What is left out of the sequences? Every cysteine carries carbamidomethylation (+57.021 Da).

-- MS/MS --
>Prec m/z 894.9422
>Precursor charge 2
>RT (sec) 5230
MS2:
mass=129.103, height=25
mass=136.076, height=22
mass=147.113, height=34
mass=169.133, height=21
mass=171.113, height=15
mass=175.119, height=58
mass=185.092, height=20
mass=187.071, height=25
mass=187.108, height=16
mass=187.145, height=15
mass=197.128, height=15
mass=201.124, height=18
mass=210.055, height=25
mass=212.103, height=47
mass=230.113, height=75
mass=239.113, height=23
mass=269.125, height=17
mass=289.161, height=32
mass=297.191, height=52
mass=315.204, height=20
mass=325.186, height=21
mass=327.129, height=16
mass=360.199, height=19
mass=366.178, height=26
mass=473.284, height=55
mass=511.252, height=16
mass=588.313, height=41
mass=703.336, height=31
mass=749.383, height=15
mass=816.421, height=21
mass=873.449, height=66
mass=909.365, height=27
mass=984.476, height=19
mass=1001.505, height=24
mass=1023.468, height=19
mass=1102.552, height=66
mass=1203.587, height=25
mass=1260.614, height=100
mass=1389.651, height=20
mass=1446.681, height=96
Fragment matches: 175.119 = y1 +R; 360.199 = y3 +NA; 473.284 = y4 +L; 588.313 = y5 +D; 703.336 = y6 +D; 816.421 = y7 +L; 873.449 = y8 +G; 1001.505 = y9 +Q; 1102.552 = y10 +T; 1203.587 = y11 +T; 1260.614 = y12 +G; 1389.651 = y13 +E; 1446.681 = y14 +G; 230.113 = b3 +AGT; 984.476 = y9-NH3; 212.103 = b3-H2O; 325.186 = b4-H2O; 511.252 = b6-H2O; 171.113 = internal-IG; 187.071 = internal-GE
Interpretation: AGTIGEGTTQGLDDLNAR (prob. 99%)
Mods: none; Precursor error: +2.7 ppm; Cleavages seen: 14 of 17; Source protein: Fructose-bisphosphate aldolase 1 (aldo-1, P54216); Protein positions: 117-134; Organism: Caenorhabditis elegans; Observed mass: 1787.870 Da; Cleavage: one end was not made by the enzyme

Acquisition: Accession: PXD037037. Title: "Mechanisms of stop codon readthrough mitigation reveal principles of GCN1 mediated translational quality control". Organisms in this study: Caenorhabditis elegans and Homo sapiens. Protein digestion was performed with trypsin. Fragmentation by HCD; spectra measured on Q Exactive HF.